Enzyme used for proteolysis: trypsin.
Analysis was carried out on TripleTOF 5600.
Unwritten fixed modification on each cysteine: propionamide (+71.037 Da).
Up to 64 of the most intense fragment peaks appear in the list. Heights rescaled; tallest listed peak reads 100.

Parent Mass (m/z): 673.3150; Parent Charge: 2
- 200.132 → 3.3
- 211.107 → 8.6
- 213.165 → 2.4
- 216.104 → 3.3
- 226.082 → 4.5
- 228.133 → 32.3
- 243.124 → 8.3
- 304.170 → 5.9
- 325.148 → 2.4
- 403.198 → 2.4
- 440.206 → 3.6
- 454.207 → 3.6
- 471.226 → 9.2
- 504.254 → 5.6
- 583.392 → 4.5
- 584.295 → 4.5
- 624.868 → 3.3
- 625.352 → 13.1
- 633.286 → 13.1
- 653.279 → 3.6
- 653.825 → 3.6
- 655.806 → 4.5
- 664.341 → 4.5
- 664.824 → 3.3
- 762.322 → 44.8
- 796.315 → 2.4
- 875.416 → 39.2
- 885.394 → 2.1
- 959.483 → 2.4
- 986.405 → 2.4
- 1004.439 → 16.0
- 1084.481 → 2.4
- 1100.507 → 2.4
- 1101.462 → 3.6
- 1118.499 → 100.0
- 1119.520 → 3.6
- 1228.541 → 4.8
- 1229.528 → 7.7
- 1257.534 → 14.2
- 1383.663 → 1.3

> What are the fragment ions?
[(633.286, "y5"), (762.322, "y6 +E"), (875.416, "y7 +L"), (1004.439, "y8 +E"), (1118.499, "y9 +N"), (228.133, "b2 +VQ"), (471.226, "b4 +NE"), (584.295, "b5 +L"), (1100.507, "y9-H2O"), (1101.462, "y9-NH3"), (1228.541, "y10-H2O"), (1229.528, "y10-NH3"), (211.107, "b2-NH3"), (325.148, "b3-NH3")]

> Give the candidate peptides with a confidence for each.
VQNELEEAEER
Estimated confidence: very high